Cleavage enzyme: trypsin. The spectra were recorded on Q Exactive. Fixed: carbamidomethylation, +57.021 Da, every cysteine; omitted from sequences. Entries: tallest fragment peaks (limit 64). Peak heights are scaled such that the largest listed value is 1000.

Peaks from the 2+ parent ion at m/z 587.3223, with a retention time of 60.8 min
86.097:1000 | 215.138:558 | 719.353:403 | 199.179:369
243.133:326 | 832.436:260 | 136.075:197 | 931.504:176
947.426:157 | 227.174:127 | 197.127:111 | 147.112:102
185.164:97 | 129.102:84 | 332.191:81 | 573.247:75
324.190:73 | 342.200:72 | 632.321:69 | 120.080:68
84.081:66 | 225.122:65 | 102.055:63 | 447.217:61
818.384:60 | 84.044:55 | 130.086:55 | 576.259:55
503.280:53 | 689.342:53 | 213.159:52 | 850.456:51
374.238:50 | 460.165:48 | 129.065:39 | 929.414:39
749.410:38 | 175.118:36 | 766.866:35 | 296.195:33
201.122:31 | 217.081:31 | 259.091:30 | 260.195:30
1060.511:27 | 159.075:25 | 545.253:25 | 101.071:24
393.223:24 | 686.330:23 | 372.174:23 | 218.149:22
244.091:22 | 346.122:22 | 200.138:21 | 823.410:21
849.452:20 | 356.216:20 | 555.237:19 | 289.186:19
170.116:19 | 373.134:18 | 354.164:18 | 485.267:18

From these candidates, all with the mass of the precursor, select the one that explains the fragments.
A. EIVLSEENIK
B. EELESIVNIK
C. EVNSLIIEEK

A, EIVLSEENIK.

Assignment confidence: very strong, 99%
What each peak is: {"84.04": "immonium E-H2O", "84.08": "immonium K-NH3", "86.10": "immonium L/I", "102.06": "a1", "129.10": "y1-H2O", "130.09": "y1-NH3", "147.11": "y1", "185.16": "internal IV-CO", "201.12": "internal LS", "213.16": "internal IV", "215.14": "a2", "217.08": "internal SE", "225.12": "b2-H2O", "243.13": "b2", "244.09": "internal EN", "259.09": "internal EE", "260.20": "y2", "324.19": "b3-H2O", "342.20": "b3", "346.12": "internal SEE", "373.13": "internal EEN", "374.24": "y3", "460.17": "internal SEEN", "485.27": "y4-H2O", "503.28": "y4", "632.32": "y5", "719.35": "y6", "832.44": "y7", "931.50": "y8"}
Further peaks fit a co-eluting peptide: LLEELEDGQK, charge 2, m/z 587.30; its peaks: b2 227.17, y3 332.19, b3 356.22, y4 447.22, y5 576.26, y6 689.34, y7 818.38, y8 947.43, y9 1060.51